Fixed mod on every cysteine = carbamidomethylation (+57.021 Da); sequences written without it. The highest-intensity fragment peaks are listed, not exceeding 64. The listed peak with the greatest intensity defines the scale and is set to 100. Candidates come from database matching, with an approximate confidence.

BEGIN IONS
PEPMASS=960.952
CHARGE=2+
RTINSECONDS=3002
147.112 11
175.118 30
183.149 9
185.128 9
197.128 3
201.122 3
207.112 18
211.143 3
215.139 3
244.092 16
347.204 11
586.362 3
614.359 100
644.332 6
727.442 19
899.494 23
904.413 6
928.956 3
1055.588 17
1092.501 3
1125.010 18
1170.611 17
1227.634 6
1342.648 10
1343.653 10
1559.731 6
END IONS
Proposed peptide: SFQDTDGDGVGDIPGITAR
Estimated confidence: confident, 99%
Neutral mass: 1919.889 Da
Interpreted peaks:
175.118	y1
183.149	int(IP-CO)
197.128	int(IT-H2O)
207.112	a2
211.143	int(IP)
215.139	int(IT)
244.092	int(QD)
347.204	y3
614.359	y6
727.442	y7
899.494	y9
1055.588	y11
1170.611	y12
1227.634	y13
1342.648	y14
1343.653	y14+i

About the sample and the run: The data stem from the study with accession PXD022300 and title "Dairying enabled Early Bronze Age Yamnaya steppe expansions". Sample conditions: organism: Homo sapiens; material: dental calculus (ancient). For digestion, trypsin was used. Mass spectrometer used: Q Exactive HF.